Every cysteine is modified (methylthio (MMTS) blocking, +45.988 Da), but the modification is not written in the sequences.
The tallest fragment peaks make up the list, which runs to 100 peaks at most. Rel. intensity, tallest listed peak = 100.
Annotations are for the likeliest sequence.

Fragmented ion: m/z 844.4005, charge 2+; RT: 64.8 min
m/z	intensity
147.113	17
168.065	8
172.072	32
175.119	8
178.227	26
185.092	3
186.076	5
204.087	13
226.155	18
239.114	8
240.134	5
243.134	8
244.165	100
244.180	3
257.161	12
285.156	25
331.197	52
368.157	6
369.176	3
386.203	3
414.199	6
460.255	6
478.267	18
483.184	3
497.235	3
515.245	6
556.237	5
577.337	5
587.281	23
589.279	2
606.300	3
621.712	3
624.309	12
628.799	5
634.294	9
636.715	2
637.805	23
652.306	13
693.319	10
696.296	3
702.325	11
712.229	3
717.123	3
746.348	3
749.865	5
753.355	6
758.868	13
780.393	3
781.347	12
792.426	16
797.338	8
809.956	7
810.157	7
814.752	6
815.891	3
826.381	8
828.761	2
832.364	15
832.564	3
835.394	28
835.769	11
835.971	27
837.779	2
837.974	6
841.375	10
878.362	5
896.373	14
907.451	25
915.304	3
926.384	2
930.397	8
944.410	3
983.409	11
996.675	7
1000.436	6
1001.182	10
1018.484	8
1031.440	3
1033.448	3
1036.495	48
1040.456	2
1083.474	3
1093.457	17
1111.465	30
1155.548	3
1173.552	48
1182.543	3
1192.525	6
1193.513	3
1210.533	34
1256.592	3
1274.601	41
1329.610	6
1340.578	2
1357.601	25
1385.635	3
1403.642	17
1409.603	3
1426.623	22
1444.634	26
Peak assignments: 147.113 y1 | 244.165 y2 | 331.197 y3 | 478.267 y4 | 577.337 y5 | 792.426 y7 | 907.451 y8 | 1036.495 y9 | 1173.552 y10 | 587.281 y10 2+ | 1274.601 y11 | 637.805 y11 2+ | 1403.642 y12 | 702.325 y12 2+ | 758.868 y13 2+ | 815.891 y14 2+ | 172.072 b2 | 285.156 b3 | 414.199 b4 | 515.245 b5 | 652.306 b6 | 781.347 b7 | 896.373 b8 | 983.409 b9 | 1111.465 b10 | 556.237 b10 2+ | 1210.533 b11 | 1357.601 b12 | 1444.634 b13 | 226.155 y2-H2O | 460.255 y4-H2O | 1018.484 y9-H2O | 1155.548 y10-H2O | 1256.592 y11-H2O | 628.799 y11-H2O 2+ | 1385.635 y12-H2O | 693.319 y12-H2O 2+ | 749.865 y13-H2O 2+ | 497.235 b5-H2O | 634.294 b6-H2O | 878.362 b8-H2O | 1093.457 b10-H2O | 1192.525 b11-H2O | 1193.513 b11-NH3 | 1340.578 b12-NH3 | 1426.623 b13-H2O | 257.161 a3 | 386.203 a4 | 624.309 a6 | 753.355 a7 | 1083.474 a10 | 1182.543 a11 | 1329.610 a12 | 835.394 p-H2O 2+ | 185.092 int(SP) | 239.114 int(TH) | 243.134 int(LE) | 368.157 int(ETH) | 483.184 int(THED)
Best candidate: GNLETHEDSQVFSPK (secure, 99%)
Elemental formula: C72H110N20O27
Calculated mass: 1686.7849 Da
Precursor error: +0.9 ppm
Explained intensity: 78%
Bonds covered: 14 of 14
Protein: Zinc finger CCCH domain-containing protein 13 (Zc3h13, E9Q784)
Observed mass: 1686.786 Da
Residues the ladder does not order: none

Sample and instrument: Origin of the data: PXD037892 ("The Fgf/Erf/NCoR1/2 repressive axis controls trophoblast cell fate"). Biological source: Mus musculus. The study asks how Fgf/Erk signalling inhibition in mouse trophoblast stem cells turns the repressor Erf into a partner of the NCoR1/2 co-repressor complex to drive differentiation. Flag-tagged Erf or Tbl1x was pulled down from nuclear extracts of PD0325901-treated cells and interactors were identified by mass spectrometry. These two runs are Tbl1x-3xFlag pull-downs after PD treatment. Conditions of this sample: strain: TSGFP trophoblast stem cell line; material: trophoblast stem cells; genotype: Tbl1x-3xFlag overexpression; treatment: PD0325901; dose: 3 µM; extract: anti-FLAG co-immunoprecipitation of nuclear extract, on-bead digest; method: Orbitrap Fusion Lumos. The digesting enzyme was trypsin. These are HCD spectra.